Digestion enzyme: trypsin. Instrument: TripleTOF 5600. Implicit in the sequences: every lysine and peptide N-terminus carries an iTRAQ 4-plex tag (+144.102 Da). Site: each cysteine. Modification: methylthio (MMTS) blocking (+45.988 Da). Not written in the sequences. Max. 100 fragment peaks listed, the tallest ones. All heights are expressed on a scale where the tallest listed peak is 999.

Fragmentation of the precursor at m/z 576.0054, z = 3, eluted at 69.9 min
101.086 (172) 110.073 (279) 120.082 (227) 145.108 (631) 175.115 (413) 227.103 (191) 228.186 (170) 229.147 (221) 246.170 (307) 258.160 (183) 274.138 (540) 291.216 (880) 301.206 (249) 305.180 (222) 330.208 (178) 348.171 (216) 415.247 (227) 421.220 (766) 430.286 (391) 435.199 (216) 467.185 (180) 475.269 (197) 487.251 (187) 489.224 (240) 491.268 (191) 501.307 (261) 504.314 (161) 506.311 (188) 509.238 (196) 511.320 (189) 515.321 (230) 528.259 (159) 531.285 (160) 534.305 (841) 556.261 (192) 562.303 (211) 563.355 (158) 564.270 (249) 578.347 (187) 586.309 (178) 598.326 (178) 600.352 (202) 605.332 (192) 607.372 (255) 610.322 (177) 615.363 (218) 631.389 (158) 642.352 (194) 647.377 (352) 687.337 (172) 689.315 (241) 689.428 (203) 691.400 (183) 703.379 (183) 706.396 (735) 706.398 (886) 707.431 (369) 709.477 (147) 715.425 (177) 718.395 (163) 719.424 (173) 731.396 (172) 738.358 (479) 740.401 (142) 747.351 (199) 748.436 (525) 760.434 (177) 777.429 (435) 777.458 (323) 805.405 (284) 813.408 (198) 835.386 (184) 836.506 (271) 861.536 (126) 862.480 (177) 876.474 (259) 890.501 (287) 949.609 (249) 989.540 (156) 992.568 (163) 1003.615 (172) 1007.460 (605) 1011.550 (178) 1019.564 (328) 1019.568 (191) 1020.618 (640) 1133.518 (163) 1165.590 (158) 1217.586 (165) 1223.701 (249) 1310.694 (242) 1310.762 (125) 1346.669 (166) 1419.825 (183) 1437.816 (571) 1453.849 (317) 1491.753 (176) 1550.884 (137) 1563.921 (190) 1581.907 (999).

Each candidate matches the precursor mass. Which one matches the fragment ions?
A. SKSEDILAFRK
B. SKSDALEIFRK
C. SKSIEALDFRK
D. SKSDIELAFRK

B, that is, SKSDALEIFRK. b and y ion matches: 1 for A, 7 for B, 1 for C and 3 for D.

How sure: 0.98
Assignments:
706.398: b4
291.216: y1
1020.618: y7
145.108: intact tag
777.429: b5
430.286: y2-NH3
1019.564: b7
836.506: y5
949.609: y6
120.082: immonium F
1003.615: y7-NH3